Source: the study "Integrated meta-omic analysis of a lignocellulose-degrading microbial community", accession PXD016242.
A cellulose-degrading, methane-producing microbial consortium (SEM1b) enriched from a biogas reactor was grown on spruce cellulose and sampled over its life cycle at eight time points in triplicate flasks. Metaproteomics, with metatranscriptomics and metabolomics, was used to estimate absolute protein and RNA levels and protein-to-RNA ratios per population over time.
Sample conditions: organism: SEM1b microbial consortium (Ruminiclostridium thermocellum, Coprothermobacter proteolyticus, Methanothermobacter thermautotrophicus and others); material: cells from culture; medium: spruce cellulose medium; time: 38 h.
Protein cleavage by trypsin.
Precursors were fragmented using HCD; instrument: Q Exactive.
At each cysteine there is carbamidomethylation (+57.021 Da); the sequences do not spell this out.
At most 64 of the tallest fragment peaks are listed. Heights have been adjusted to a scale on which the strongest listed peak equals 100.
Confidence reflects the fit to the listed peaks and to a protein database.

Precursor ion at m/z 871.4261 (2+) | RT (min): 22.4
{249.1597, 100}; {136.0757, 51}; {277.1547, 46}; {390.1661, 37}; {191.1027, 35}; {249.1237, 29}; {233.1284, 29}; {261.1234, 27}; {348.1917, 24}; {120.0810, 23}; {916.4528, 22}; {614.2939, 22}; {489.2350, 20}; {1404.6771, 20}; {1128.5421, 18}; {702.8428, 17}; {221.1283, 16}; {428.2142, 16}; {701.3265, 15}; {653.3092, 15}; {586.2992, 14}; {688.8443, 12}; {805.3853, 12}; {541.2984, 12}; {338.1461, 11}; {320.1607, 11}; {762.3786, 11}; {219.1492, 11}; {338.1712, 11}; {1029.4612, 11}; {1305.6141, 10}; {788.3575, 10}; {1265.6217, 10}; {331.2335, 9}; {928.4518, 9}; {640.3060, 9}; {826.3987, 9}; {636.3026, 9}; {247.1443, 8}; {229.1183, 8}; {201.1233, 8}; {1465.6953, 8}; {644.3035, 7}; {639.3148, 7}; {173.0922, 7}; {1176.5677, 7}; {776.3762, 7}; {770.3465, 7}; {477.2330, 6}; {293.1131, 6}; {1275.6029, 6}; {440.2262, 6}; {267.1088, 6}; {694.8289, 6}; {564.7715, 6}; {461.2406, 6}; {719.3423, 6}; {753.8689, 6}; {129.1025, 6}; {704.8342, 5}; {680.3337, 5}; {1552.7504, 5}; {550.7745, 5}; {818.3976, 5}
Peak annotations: 191.1027 = y2 +TA; 338.1712 = y3 +F; 826.3987 = y7; 1265.6217 = y11; 1465.6953 = y13 +AE; 277.1547 = b2 +YI; 348.1917 = b3 +A; 477.2330 = b4 +E; 614.2939 = b5 +H; 701.3265 = b6 +S; 788.3575 = b7 +S; 916.4528 = b8 +K; 1176.5677 = b10 +PY; 1305.6141 = b11 +E; 653.3092 = b11++; 1404.6771 = b12 +V; 702.8428 = b12++; 776.3762 = b13++ +F; 173.0922 = y2-H2O; 320.1607 = y3-H2O; 770.3465 = b7-H2O; 644.3035 = b11-H2O++; 249.1597 = a2; 586.2992 = a5; 201.1233 = int(EV-CO); 219.1492 = int(VF-CO); 221.1283 = int(FT-CO); 229.1183 = int(EV); 233.1284 = int(PY-CO); 247.1443 = int(VF); 249.1237 = int(FT); 261.1234 = int(PY); 267.1088 = int(EH); 293.1131 = int(YE); 338.1461 = int(AEH); 390.1661 = int(PYE); 440.2262 = int(HSSK); 489.2350 = int(PYEV); 636.3026 = int(PYEVF); 120.0810 = imm. F; 136.0757 = imm. Y
Best candidate: YIAEHSSKPYEVFTA [99%]
Mods: none | Error: +1.0 ppm | Bond coverage: 11 of 14 | Organism: Thermoclostridium stercorarium | Neutral mass: 1740.838 Da | Residues whose order the peaks leave open: Y1-I2, P9-Y10, T14-A15